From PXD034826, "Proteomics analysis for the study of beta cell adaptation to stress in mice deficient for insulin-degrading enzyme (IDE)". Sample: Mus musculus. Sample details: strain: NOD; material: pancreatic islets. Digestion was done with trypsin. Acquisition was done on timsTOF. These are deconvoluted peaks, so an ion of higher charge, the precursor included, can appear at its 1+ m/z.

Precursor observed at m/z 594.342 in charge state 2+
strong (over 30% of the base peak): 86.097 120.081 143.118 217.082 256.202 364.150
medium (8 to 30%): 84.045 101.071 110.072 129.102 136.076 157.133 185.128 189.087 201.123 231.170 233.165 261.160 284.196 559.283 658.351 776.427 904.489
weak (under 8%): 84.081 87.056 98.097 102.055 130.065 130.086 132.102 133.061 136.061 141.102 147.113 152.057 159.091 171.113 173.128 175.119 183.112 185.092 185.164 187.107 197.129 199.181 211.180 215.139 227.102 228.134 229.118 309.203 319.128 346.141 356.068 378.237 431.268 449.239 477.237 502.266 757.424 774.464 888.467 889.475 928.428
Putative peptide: [Carbamidomethyl]-IIFVVGGPGSGK [more likely than not, 75%]
Peak annotations: immonium L/I 86.097; a1 143.118; immonium F 120.081; a2 256.202; int. IF-CO 233.165; y10 904.489; int. IF 261.160; y1-H2O 129.102; b2 284.196; y7 559.283; y8 658.351; immonium K-NH3 84.081; y9 757.424; y1 147.113; b3 431.268; b1 171.113; y6 502.266; y1-NH3 130.086; y2-NH3 187.107